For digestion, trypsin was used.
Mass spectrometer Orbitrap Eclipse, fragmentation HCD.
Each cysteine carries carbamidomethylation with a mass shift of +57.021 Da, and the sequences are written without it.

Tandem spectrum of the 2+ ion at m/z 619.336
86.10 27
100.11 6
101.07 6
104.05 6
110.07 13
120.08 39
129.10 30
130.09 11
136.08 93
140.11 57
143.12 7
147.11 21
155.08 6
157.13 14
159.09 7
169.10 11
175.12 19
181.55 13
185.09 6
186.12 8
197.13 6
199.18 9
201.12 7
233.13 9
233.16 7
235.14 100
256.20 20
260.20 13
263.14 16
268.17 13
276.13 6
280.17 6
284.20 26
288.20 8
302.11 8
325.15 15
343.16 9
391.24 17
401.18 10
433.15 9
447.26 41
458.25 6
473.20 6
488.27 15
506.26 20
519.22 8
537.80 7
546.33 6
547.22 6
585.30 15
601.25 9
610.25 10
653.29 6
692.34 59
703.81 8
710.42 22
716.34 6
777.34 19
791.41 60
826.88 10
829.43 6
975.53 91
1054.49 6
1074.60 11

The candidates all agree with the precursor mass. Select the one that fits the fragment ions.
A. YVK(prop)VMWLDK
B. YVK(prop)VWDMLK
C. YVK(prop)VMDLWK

Option B. Ion types: b and y; matched: 10 for A, 13 for B and 10 for C.

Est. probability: 90%
Fragment matches:
147.11,y1 +K
260.20,y2 +L
391.24,y3 +M
506.26,y4 +D
692.34,y5 +W
791.41,y6 +V
975.53,y7 +K(prop)
488.27,y7++
1074.60,y8 +V
537.80,y8++
263.14,b2 +YV
447.26,b3 +K(prop)
546.33,b4 +V
129.10,y1-H2O
130.09,y1-NH3
829.43,b6-H2O
235.14,a2
256.20,VK(prop)-CO internal
284.20,VK(prop) internal
302.11,WD internal
401.18,VWD internal
433.15,WDM internal
585.30,K(prop)VWD internal
86.10,immonium L/I
104.05,immonium M
136.08,immonium Y
159.09,immonium W